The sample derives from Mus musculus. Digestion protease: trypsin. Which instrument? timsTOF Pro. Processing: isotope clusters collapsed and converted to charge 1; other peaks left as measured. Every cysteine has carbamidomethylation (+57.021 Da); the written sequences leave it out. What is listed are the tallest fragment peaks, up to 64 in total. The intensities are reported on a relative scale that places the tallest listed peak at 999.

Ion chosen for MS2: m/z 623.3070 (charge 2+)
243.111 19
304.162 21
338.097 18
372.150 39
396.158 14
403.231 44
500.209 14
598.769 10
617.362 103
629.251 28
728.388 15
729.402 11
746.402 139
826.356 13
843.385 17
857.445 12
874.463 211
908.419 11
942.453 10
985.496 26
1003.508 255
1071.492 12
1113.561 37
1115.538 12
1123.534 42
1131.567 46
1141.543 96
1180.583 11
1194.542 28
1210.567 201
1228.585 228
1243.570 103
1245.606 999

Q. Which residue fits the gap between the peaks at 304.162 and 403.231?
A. The gap amounts to 99.069; the matching residue is valine (V) at residue mass 99.068.

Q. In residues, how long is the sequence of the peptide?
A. A total of 9 residues.

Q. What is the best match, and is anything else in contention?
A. NQEQEK[+86.0368]VER (90%)

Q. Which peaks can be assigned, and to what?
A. y2 (304.162); y3 (403.231); y4 (617.362); y5 (746.402); y6 (874.463); y7 (1003.508); y8 (1131.567); b2 (243.111); b3 (372.150); b4 (500.209); b5 (629.251); b6 (843.385); b7 (942.453); b8 (1071.492); y5-H2O (728.388); y6-NH3 (857.445); y7-H2O (985.496); y8-H2O (1113.561); b6-NH3 (826.356); prec (1245.606)

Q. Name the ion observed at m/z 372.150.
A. The ion at m/z 372.150 is b3, corresponding to the first 3 residues (NQE), charge 1+.

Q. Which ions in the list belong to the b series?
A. b2, b3, b4, b5, b6, b7 and b8.

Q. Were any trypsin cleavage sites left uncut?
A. Zero missed sites.